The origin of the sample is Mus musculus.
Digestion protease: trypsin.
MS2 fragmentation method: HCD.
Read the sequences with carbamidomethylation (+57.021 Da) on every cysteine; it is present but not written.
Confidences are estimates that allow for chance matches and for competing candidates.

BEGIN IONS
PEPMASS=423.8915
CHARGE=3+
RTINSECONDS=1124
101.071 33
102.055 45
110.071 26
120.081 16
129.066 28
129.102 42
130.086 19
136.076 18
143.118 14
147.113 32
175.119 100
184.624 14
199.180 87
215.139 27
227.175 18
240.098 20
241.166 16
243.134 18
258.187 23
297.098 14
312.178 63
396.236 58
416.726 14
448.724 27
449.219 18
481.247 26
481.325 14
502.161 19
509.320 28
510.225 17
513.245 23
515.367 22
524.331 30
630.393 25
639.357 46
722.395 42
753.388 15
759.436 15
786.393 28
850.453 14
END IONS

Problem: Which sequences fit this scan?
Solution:
* ILEQM[Oxidation]DVIHR: 0.99

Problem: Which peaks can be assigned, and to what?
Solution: 101.071 Imm-Q, 102.055 Imm-E, 110.071 Imm-H, 175.119 y1, 199.180 a2, 215.139 int. LE-CO, 227.175 b2, 243.134 int. LE, 312.178 y2, 448.724 y7-H2O++, 449.219 y7-NH3++, 513.245 y8-H2O++, 524.331 y4, 639.357 y5, 722.395 y6-CH4SO, 786.393 y6, 850.453 y7-CH4SO

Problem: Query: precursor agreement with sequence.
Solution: theoretical_mz=423.8922; error=-1.6 ppm.